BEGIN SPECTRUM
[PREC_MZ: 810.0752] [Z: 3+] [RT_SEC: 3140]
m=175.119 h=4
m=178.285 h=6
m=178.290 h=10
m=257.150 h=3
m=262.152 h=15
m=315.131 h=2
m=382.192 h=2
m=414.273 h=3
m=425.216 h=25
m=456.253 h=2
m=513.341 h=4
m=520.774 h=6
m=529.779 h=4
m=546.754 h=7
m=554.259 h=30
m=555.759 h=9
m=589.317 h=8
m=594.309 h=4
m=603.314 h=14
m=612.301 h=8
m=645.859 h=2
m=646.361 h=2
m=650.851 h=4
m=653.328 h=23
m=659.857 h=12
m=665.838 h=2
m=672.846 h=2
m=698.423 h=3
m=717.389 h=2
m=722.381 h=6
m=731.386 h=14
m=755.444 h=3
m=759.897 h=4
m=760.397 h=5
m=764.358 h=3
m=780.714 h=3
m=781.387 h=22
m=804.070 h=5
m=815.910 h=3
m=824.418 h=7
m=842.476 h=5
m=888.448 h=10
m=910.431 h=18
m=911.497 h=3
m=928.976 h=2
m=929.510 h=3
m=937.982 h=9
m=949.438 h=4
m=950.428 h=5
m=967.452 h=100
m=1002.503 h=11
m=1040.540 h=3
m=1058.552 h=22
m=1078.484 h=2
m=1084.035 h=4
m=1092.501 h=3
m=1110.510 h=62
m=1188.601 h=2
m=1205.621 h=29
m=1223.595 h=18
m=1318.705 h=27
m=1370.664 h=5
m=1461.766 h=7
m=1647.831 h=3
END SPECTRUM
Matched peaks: none made
Best hit: none found
Neutral mass: 2427.204 Da

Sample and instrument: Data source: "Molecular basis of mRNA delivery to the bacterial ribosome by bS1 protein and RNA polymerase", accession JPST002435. Organism(s): Escherichia coli. Experimental condition: fraction: peptide SEC fraction 8. The enzyme used for digestion was trypsin. Fragmentation: HCD; instrument: Orbitrap Fusion Lumos.